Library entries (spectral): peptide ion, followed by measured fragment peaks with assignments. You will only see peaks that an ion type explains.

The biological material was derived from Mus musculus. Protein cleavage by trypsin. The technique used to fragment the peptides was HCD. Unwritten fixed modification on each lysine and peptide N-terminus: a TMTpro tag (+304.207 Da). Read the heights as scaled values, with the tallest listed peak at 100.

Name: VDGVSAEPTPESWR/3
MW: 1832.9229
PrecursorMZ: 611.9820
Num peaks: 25
159.076 12 internal-SA
171.113 21 internal-PT-CO
175.119 16 y1
199.108 14 internal-PT
201.087 9 internal-AE
305.214 10 whole tag
337.667 15 y5++
404.284 11 b1
448.231 14 y3
519.312 12 b2
576.334 51 b3
577.274 6 y4
647.407 13 a4
657.298 7 y5-NH3
674.326 51 y5
675.402 28 b4
744.424 39 b5-H2O
762.434 21 b5
775.373 10 y6
815.461 6 b6-H2O
833.470 16 b6
854.415 12 y7-H2O
872.426 100 y7
962.513 11 b7
1001.469 6 y8
Assignment confidence: 0.99

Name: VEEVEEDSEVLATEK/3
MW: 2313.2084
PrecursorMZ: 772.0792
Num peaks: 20
305.214 8 whole tag
376.287 32 a1
404.283 18 b1
451.321 46 y1
580.365 20 y2
637.653 9 y14+++
662.369 27 b3
681.413 38 y3
734.439 11 y4-H2O
752.448 28 y4
761.437 43 b4
847.525 10 y5-H2O
865.535 13 y5
890.480 35 b5
955.975 100 y14++
1019.527 11 b6
1134.551 20 b7
1203.573 10 b8-H2O
1350.628 16 b9
1449.701 7 b10
Assignment confidence: 0.99

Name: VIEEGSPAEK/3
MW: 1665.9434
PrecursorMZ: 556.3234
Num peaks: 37
117.066 4 internal-GS-CO
141.102 51 internal-PA-CO
145.061 3 internal-GS
157.097 4 internal-SP-CO
169.061 3 internal-EG-H2O
169.097 47 internal-PA
185.092 5 internal-SP
187.071 3 internal-EG
241.082 8 internal-EE-H2O
243.134 3 internal-IE
256.129 3 internal-SPA
259.093 9 internal-EE
281.681 4 y2-H2O++
298.140 13 internal-PAE
305.216 7 whole tag
365.726 8 y4-H2O++
374.731 79 y4++
376.292 10 a1
404.286 54 b1
437.753 3 y6-H2O++
451.323 64 y1
489.376 3 a2
517.370 57 b2
562.355 14 y2-H2O
580.366 91 y2
618.418 6 a3
633.393 6 y3-H2O
646.413 77 b3
651.403 100 y3
747.460 8 a4
748.456 59 y4
775.455 32 b4
814.466 3 b5-H2O
832.476 50 b5
891.514 27 a6
901.498 33 b6-H2O
919.509 52 b6
Assignment confidence: 0.99

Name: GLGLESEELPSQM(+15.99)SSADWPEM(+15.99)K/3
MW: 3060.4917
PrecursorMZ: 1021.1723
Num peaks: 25
159.092 14 imm(W)
227.103 9 internal-PE
295.141 8 internal-PSQ-H2O
302.114 8 internal-DW
313.151 15 internal-PSQ
362.236 10 b1
412.730 17 y4++
451.322 23 y1
460.186 17 internal-PSQM(+15.99)
475.324 9 b2
505.768 8 y5++
598.359 15 y2
645.427 17 b4
727.402 16 y3
760.455 71 y4-CH4SO
774.473 39 b5
824.452 100 y4
843.492 10 b6-H2O
861.505 12 b6
990.546 27 b7
1010.534 10 y5
1119.589 94 b8
1196.588 12 y7
1204.681 12 a9
1232.673 67 b9
Assignment confidence: 0.99

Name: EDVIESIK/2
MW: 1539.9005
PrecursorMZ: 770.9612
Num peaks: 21
305.216 15 whole tag
434.260 28 b1
451.323 81 y1
549.288 100 b2
564.407 20 y2
620.360 10 a3
648.357 66 b3
651.440 59 y3
733.441 7 a4
761.440 67 b4
761.955 18 p-H2O++
780.482 52 y4
890.483 78 b5
893.567 40 y5
959.503 25 b6-H2O
977.516 49 b6
992.635 42 y6
1062.602 7 a7
1072.586 38 b7-H2O
1090.598 25 b7
1107.660 21 y7
Assignment confidence: 0.99